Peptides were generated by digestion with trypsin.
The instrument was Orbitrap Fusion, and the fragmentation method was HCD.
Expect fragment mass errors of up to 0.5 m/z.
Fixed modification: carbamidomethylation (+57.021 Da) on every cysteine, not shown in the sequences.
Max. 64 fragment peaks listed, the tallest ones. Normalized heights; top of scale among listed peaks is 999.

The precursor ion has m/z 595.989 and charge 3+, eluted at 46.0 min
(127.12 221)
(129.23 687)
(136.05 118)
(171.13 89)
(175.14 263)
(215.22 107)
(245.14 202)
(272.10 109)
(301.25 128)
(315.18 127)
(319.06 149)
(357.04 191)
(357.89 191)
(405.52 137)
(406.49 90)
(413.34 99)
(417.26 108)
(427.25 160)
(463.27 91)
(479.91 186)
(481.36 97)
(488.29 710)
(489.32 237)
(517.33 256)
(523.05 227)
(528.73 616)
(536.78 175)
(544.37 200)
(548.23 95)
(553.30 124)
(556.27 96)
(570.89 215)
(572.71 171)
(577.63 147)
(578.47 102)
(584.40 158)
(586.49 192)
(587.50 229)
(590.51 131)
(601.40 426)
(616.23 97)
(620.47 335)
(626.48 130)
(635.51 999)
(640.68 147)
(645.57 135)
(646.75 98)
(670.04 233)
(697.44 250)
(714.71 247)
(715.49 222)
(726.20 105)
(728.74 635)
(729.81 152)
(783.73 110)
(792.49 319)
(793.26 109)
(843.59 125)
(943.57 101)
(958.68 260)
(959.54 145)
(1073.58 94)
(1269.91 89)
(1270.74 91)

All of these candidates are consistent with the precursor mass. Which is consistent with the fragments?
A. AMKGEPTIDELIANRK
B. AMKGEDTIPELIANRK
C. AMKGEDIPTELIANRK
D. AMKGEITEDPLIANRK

A; AMKGEPTIDELIANRK. Matched b and y fragment ions: 19 for A, 16 for B, 16 for C and 17 for D.

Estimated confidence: firm
Fragment ions: 129.23 = y1-18, 175.14 = a2, 301.25 = y5^2, 417.26 = y3, 479.91 = y8^2, 488.29 = y4, 489.32 = y4+i, 517.33 = b5, 528.73 = y14^3, 536.78 = b10^2 or y9^2, 572.71 = y15^3, 584.40 = y5-17 or b11-18^2, 601.40 = y5, 635.51 = y11^2, 697.44 = b7-18 or y6-17, 714.71 = y6, 728.74 = y13^2, 792.49 = y14^2, 843.59 = y7, 943.57 = b9, 958.68 = y8, 959.54 = y8+i, 1269.91 = y11